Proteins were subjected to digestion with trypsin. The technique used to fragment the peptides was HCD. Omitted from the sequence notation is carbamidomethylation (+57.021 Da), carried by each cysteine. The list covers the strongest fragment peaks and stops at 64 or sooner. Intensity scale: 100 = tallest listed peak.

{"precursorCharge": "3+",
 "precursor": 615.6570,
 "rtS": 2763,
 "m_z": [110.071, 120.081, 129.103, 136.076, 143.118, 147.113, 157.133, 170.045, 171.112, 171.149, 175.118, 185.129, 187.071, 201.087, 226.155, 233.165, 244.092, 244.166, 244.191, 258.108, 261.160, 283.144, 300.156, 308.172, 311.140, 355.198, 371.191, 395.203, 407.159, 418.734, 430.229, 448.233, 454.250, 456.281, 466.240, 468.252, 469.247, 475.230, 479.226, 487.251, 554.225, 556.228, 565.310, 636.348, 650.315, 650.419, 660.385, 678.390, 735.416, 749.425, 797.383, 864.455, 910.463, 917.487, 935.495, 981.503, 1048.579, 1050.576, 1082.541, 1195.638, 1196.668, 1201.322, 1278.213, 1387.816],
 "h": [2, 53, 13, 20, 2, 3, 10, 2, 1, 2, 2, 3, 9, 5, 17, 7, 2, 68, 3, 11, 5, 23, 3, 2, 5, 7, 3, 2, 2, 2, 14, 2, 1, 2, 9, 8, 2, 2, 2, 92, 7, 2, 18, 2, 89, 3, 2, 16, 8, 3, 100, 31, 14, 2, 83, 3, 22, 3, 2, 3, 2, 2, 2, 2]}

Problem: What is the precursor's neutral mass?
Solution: 1843.949 Da, where the mass equals 3 times (m/z − 1.00728).

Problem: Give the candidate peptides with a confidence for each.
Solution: ASVHAVLGEAIFYGGEPK, firm, 99%

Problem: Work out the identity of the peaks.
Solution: 110.071 (imm(H)) | 120.081 (imm(F)) | 129.103 (y1-H2O) | 136.076 (imm(Y)) | 143.118 (int. AV-CO) | 147.113 (y1) | 157.133 (int. AI-CO) | 171.112 (int. AV) | 185.129 (int. AI) | 187.071 (int. GE) | 201.087 (int. EA) | 226.155 (y2-H2O) | 233.165 (int. IF-CO) | 244.092 (int. GGE) | 244.166 (y2) | 258.108 (int. GEA) | 261.160 (int. IF) | 283.144 (int. FY-CO) | 300.156 (int. LGE) | 308.172 (int. VHA) | 311.140 (int. FY) | 355.198 (y3-H2O) | 371.191 (int. LGEA) | 395.203 (b4) | 407.159 (int. YGGE) | 430.229 (y4) | 448.233 (b5-H2O) | 466.240 (b5) | 468.252 (b10^2) | 487.251 (y5) | 565.310 (b6) | 650.315 (y6) | 660.385 (b7-H2O) | 678.390 (b7) | 735.416 (b8) | 797.383 (y7) | 864.455 (b9) | 910.463 (y8) | 917.487 (b10-H2O) | 935.495 (b10) | 981.503 (y9) | 1048.579 (b11) | 1195.638 (b12)

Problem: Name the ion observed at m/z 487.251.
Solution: At m/z 487.251 the ion is y5, which denotes the last 5 residues (GGEPK), charge 1+.

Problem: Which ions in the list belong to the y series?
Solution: y1, y2, y4, y5, y6, y7, y8 and y9.